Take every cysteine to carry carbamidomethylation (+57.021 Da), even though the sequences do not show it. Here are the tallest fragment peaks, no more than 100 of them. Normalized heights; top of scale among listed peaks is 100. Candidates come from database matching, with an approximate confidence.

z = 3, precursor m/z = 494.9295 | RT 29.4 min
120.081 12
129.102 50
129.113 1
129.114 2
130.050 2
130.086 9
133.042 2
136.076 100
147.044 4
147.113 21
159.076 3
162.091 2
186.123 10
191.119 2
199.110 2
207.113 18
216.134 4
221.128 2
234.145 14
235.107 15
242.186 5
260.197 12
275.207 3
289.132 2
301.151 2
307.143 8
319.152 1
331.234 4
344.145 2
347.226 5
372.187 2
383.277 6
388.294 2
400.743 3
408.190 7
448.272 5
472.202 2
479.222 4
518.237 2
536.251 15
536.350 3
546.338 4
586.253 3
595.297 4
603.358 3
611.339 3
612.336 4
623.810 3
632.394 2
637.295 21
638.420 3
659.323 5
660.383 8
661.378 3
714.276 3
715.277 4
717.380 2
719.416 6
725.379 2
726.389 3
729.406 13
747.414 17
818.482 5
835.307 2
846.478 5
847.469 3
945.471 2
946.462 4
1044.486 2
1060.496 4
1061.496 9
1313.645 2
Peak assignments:
mz,ion
147.113,y1 +K
307.143,y2 +C
408.190,y3 +T
479.222,y4 +A
536.251,y5 +G
637.295,y6 +T
319.152,y6^2+
383.277,b3 +RII
546.338,b4 +Y
603.358,b5 +G
660.383,b6 +G
747.414,b7 +S
846.478,b8 +V
129.102,y1-H2O
130.086,y1-NH3
289.132,y2-H2O
518.237,y5-H2O
729.406,b7-H2O
129.113,a1
719.416,a7
818.482,a8
159.076,internal TG
301.151,internal GGSV
133.042,Imm-C(cam)
136.076,Imm-Y
Possible sequences:
1. RIIYGGSVTGATCK 0.99
Elemental formula: C63H107N19O20S
Calculated mass: 1481.7660 Da
Mass error: +0.4 ppm
Species: Homo sapiens
Neutral mass: 1481.767 Da
Peptide ends: one end was not made by the enzyme
Order taken from the database: R1-I3

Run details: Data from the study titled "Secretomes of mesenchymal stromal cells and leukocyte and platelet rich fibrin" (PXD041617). The analysed material came from Homo sapiens. Sample details: material: L-PRF conditioned medium; extract: conditioned medium, 3 kDa ultrafiltration. Protease used: trypsin. Acquisition: HCD on LTQ Orbitrap Elite.